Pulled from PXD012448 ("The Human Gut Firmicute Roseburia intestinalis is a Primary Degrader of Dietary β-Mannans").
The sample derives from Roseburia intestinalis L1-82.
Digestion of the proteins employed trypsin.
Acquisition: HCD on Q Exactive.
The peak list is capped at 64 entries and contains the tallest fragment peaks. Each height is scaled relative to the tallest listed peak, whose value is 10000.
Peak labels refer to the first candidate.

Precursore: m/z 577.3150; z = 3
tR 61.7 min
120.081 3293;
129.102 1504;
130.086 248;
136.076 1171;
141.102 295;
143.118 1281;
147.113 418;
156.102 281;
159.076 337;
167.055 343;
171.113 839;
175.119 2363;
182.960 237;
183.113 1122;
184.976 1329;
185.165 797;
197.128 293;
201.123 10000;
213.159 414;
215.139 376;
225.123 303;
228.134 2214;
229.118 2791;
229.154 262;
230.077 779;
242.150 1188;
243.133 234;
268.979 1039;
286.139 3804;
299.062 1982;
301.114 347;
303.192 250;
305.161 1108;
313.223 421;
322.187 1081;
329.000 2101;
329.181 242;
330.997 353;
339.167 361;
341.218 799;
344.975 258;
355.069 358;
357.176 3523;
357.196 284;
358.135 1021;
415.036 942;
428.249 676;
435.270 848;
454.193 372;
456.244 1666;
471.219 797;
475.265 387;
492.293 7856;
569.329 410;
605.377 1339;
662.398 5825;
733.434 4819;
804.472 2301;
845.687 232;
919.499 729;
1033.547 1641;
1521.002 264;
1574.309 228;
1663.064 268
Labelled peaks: a2 (201.123), y4 (492.293), y6 (662.398), y7 (733.434), b3 (286.139), b4 (357.176), imm(F) (120.081), b2 (229.118), y1 (175.119), y8 (804.472), internal-GAV (228.134), b5 (456.244), y10 (1033.547), y5 (605.377), internal-LG-CO (143.118), internal-LQ (242.150), y2-NH3 (305.161), y2 (322.187), internal-QND (358.135), y3 (435.270), internal-LG (171.113), internal-VLQ (341.218), internal-VL-CO (185.165), internal-LQND (471.219), internal-ND (230.077), y9 (919.499), a5 (428.249), internal-VL (213.159), b6 (569.329), y4-NH3 (475.265), b4-H2O (339.167), internal-NDA (301.114), y5^2 (303.192), a4 (329.181)
Shortlist:
1. DLGAVLQNDAAGIGLFR: confident, 99%
Formula: C76H124N22O24
Calculated mass: 1728.9159 Da
Intensity explained: 79%
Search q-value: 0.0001
Measured neutral mass: 1728.923 Da